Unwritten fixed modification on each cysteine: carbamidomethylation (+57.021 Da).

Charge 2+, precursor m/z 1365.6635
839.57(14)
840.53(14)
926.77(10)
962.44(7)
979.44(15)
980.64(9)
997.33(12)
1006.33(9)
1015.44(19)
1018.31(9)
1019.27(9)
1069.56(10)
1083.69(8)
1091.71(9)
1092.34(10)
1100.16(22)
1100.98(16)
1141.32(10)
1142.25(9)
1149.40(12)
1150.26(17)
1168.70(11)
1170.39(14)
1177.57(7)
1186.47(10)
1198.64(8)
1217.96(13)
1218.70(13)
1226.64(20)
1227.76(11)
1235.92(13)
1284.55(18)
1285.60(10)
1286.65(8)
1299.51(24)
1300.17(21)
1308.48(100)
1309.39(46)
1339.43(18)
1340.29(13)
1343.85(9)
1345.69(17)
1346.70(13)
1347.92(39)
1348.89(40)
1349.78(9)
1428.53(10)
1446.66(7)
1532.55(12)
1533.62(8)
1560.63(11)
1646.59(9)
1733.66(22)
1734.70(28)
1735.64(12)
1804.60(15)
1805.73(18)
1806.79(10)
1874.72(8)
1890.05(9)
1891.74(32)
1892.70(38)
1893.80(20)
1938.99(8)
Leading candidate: DGFIVGIHSASNFTNTNNYFTSVPK, very strong
Modifications: none; Molecular formula: C123H180N32O39; Precursor mass error: +1.4 ppm; Share of listed intensity explained: 46%; Bond coverage: 11 of 24; Observed mass: 2729.312 Da; Order not fixed by the main ion series: G2-I4, V5-H8, N17-K25
Fragment matches:
839.57  b(8)
979.44  b(10)-18
980.64  b(10)-18 13C
997.33  b(10)
1069.56  y(9)
1149.40  y(21)^2
1170.39  y(10)
1198.64  b(12)
1284.55  y(11)
1285.60  y(11) 13C
1308.48  y(24)^2
1345.69  b(13)
1346.70  b(13) 13C
1428.53  b(14)-18
1446.66  b(14)
1532.55  y(13)
1533.62  y(13) 13C
1560.63  b(15)
1646.59  y(14)
1733.66  y(15)
1734.70  y(15) 13C
1804.60  y(16)
1805.73  y(16) 13C
1874.72  y(17)-17
1891.74  y(17)
1892.70  y(17) 13C

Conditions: The proteins underwent trypsin digestion. Peptides were fragmented with CID and the spectra were recorded on LTQ Orbitrap. Fragments were measured at unit resolution, so match them within 0.5 m/z.